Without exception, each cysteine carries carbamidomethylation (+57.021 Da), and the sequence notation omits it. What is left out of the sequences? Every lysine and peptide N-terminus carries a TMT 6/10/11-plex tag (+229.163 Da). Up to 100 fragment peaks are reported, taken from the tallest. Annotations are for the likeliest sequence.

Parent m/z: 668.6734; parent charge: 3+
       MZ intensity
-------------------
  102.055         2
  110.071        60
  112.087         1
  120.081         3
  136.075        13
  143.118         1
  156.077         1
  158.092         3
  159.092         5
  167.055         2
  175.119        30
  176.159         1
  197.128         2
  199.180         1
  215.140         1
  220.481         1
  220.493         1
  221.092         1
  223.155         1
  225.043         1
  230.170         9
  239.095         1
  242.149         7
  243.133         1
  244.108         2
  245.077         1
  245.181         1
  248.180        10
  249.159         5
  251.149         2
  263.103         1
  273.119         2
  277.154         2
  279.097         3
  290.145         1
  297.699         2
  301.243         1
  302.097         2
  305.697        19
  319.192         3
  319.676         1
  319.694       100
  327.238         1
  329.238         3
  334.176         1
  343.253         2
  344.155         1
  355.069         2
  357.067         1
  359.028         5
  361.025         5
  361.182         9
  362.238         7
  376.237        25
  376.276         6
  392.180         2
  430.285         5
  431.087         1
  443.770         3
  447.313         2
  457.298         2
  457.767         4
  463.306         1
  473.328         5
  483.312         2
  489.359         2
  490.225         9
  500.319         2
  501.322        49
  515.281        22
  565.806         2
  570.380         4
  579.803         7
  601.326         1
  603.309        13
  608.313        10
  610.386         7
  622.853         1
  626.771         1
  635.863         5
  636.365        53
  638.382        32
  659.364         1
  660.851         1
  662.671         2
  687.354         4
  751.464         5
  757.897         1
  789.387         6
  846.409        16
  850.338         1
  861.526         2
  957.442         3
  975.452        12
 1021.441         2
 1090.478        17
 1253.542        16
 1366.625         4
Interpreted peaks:
175.12	y1 +R
290.15	y2 +D
361.18	y3 +A
490.23	y4 +E
603.31	y5 +L
789.39	y6 +W
846.41	y7 +G
975.45	y8 +E
1090.48	y9 +D
1253.54	y10 +Y
1366.63	y11 +L
329.24	b1 +V
430.29	b2 +T
501.32	b3 +A
638.38	b4 +H
319.69	b4++
751.46	b5 +L
376.24	b5++
457.77	b6++ +Y
515.28	b7++ +D
579.80	b8++ +E
608.31	b9++ +G
757.90	b11++ +WL
158.09	y1-NH3
273.12	y2-NH3
344.16	y3-NH3
957.44	y8-H2O
483.31	b3-H2O
301.24	a1
473.33	a3
610.39	a4
662.67	precursor-H2O+++
215.14	int(LE-CO)
223.16	int(HL-CO)
243.13	int(LE)
244.11	int(GW)
245.08	int(DE)
249.16	int(LY-CO)
251.15	int(HL)
277.15	int(LY)
279.10	int(YD)
302.10	int(DEG)
392.18	int(LYD)
102.06	imm E
110.07	imm H
112.09	imm R-NH3
136.08	imm Y
159.09	imm W
230.17	whole tag
Proposed sequence: VTAHLYDEGWLEADR
Confidence: 0.99
Formula: C87[13C]4H135N22[15N]O28; Mass error: +1.6 ppm; Explained intensity: 74%; Cleavages seen: 14 of 14; Stretches of unproven order: none

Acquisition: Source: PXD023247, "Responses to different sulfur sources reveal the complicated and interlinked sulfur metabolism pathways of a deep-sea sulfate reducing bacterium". The analysed material came from Oceanidesulfovibrio marinus. Recorded for this sample: run type: fraction series; strain: CS1; material: cells. The sample was digested using trypsin. Acquisition: HCD on Q Exactive Plus.